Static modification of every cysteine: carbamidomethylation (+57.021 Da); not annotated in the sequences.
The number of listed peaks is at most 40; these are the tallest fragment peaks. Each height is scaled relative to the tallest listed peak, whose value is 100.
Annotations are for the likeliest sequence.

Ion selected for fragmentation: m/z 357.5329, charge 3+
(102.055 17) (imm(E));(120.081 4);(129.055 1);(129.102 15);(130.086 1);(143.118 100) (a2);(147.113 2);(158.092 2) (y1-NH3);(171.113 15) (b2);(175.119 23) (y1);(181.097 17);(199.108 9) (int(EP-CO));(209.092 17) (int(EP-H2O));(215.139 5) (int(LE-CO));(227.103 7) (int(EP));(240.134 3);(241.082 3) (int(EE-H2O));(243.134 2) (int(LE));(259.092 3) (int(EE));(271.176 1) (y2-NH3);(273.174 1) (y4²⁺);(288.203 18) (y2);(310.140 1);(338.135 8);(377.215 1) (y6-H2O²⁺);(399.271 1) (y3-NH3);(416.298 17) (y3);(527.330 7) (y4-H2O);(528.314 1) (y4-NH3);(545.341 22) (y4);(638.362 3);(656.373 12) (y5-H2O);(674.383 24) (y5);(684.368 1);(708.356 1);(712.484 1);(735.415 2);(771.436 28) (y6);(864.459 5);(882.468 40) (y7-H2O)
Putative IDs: {"GLEPEEKLR": "confident, 99%"}
Mods: none
Elemental formula: C46H79N13O16
Calculated mass: 1069.5768 Da
Error: +0.1 ppm
Bond coverage: 7 of 8
Order not fixed by the main ion series: G1-L2

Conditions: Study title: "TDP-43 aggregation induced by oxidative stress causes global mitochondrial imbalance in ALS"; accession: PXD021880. Biological source: Mus musculus. Enzymatic digestion was performed using trypsin. Mass spectrometer: Q Exactive HF. Fragment m/z values are singly charged equivalents where a charge could be assigned, and as recorded otherwise.